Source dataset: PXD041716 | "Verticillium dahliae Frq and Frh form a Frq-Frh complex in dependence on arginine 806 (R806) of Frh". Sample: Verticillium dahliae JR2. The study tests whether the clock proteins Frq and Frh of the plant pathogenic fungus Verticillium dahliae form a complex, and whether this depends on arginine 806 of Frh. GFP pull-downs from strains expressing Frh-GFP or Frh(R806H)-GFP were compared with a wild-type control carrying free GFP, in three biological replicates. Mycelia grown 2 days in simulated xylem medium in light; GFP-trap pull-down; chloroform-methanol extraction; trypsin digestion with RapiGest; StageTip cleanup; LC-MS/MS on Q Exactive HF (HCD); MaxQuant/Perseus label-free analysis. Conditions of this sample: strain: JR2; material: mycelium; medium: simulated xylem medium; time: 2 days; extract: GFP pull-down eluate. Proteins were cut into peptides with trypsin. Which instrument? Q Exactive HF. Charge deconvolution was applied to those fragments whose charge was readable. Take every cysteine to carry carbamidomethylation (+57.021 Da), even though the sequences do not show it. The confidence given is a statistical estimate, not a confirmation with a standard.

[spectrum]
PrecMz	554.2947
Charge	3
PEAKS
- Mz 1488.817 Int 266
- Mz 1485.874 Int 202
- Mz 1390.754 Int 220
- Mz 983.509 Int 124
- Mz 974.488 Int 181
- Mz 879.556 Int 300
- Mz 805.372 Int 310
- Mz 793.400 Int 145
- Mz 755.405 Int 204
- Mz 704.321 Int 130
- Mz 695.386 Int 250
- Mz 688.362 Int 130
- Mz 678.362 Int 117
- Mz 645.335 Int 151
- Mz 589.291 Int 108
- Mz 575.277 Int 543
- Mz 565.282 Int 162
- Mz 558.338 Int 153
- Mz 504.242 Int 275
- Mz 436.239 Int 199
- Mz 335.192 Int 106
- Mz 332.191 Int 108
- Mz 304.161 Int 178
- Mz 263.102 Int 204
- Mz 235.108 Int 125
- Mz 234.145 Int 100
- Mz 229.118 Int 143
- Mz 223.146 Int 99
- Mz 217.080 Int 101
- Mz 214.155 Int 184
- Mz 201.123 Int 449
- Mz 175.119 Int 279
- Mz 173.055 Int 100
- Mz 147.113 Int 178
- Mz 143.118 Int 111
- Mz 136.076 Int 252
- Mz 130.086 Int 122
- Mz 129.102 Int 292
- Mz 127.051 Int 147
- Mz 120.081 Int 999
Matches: {"GDVVRVEIDLETTSK": "99%"}
Modifications: none
Calculated mass: 1659.8679 Da
Precursor mass error: -3.4 ppm
Intensity explained: 28%
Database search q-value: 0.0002
Taxon: Verticillium dahliae
Neutral mass: 1659.862 Da
Order not fixed by the main ion series: G1-D2, V4-E7
Annotated peaks: y1-H2O = 129.102 | y1-NH3 = 130.086 | y1 = 147.113 | b2 = 173.055 | y2 = 234.145 | y3 = 335.192 | y4 = 436.239 | y5 = 565.282 | y6 = 678.362 | y12++ = 695.386 | b7 = 755.405 | y7 = 793.400 | b9 = 983.509 | y13 = 1488.817